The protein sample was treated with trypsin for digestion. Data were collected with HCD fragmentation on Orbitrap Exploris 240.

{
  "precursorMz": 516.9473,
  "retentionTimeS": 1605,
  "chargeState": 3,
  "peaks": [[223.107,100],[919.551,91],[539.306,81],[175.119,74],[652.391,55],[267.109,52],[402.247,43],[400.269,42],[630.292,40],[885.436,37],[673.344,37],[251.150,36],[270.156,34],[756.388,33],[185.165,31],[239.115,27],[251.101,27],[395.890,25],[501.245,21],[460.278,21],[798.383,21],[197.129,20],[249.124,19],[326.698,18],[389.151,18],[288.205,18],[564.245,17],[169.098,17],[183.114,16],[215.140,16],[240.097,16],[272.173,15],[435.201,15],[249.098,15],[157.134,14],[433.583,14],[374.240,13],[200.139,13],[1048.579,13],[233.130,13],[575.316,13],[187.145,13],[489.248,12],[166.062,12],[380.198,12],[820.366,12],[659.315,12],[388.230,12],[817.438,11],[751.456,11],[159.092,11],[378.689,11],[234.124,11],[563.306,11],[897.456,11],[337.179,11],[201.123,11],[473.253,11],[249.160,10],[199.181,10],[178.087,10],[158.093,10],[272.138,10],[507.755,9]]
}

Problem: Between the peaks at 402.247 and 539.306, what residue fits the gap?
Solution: The match is histidine (H): gap 137.059, residue mass 137.059.

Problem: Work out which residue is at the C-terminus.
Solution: R, arginine.

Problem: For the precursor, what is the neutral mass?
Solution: 1547.820 Da, from (m/z − 1.00728) × 3.

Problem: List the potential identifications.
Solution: SYLHEPAVLHNLR
Match confidence: very high, 99%
Other candidates: none close

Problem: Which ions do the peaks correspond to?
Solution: 175.119 (y1), 288.205 (y2), 402.247 (y3), 539.306 (y4), 270.156 (y4²⁺), 652.391 (y5), 326.698 (y5²⁺), 751.456 (y6), 919.551 (y8), 460.278 (y8²⁺), 1048.579 (y9), 395.890 (y10³⁺), 433.583 (y11³⁺), 251.101 (b2), 501.245 (b4), 630.292 (b5), 798.383 (b7), 897.456 (b8), 158.093 (y1-NH3), 223.107 (a2), 473.253 (a4), 169.098 (internal PA), 239.115 (internal HE-CO), 249.098 (internal HE-H2O), 251.150 (internal LH), 267.109 (internal HE), 435.201 (internal HEPA)